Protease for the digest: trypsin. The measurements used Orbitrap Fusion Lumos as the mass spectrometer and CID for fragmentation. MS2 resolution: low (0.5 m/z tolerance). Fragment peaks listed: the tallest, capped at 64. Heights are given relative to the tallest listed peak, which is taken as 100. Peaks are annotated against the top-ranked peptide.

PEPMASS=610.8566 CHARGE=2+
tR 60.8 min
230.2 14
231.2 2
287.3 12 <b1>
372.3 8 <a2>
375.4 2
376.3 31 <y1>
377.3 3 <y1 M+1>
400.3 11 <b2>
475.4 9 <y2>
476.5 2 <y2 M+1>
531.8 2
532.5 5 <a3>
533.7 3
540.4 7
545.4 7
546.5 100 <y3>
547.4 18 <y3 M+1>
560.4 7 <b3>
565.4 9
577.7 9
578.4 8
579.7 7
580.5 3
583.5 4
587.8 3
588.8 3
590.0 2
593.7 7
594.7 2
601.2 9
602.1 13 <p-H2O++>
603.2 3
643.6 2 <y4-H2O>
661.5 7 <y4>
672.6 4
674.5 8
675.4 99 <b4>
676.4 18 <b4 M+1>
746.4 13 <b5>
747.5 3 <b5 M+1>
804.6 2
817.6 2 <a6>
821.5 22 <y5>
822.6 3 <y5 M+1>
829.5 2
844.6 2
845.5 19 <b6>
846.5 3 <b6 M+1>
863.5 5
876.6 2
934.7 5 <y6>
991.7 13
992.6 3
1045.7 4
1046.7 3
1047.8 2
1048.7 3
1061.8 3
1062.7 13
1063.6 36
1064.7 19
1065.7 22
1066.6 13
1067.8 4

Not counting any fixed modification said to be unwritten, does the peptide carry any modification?
Yes - a TMT 6/10/11-plex tag on the N-terminus, carbamidomethylation on C3 and a TMT 6/10/11-plex tag on K7.

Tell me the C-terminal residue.
Lysine (K).

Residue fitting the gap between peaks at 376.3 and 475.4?
That is a gap of 99.1, so it matches valine (V) (residue mass 99.1).

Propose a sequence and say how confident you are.
[+229.1629]-GIC[+57.0215]DAVK[+229.1629]
Certainty: 99%